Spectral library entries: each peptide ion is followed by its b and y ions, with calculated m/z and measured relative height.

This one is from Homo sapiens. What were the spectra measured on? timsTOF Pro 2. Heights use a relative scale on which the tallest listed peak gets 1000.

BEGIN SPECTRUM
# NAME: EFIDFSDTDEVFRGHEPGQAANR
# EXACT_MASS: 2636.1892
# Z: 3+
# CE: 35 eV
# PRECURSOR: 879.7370
mass/charge | INTENSITY | annotation
:-: | :-: | :-:
277.118 | 476 | b2
390.202 | 728 | b3
505.229 | 503 | b4
559.295 | 259 | y5
616.316 | 415 | y6
652.298 | 347 | b5
670.334 | 667 | y12²⁺
713.369 | 442 | y7
719.869 | 320 | y13²⁺
841.903 | 558 | y15²⁺
842.411 | 531 | y8
854.357 | 265 | b7
892.427 | 497 | y16²⁺
898.400 | 531 | b15²⁺
949.941 | 551 | y17²⁺
955.404 | 428 | b8
962.921 | 340 | b16²⁺
979.470 | 204 | y9
993.457 | 1000 | y18²⁺
1066.991 | 306 | y19²⁺
1124.504 | 626 | y20²⁺
1181.046 | 673 | y21²⁺
1298.542 | 551 | b11
END SPECTRUM

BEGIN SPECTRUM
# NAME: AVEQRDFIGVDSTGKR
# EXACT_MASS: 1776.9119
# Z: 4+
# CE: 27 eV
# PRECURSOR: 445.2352
mass/charge | INTENSITY | annotation
:-: | :-: | :-:
360.235 | 440 | y3
410.220 | 587 | y8²⁺
461.283 | 615 | y4
548.315 | 853 | y5
663.342 | 1000 | y6
699.342 | 569 | b6
739.889 | 523 | y13²⁺
762.410 | 202 | y7
819.432 | 936 | y8
846.410 | 560 | b7
END SPECTRUM

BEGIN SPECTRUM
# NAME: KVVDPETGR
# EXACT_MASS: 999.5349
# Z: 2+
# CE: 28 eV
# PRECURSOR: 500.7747
mass/charge | INTENSITY | annotation
:-: | :-: | :-:
228.171 | 169 | b2
333.188 | 320 | y3
442.266 | 263 | b4
462.231 | 197 | y4
559.283 | 1000 | y5
668.361 | 121 | b6
674.310 | 627 | y6
773.379 | 462 | y7
872.447 | 432 | y8
END SPECTRUM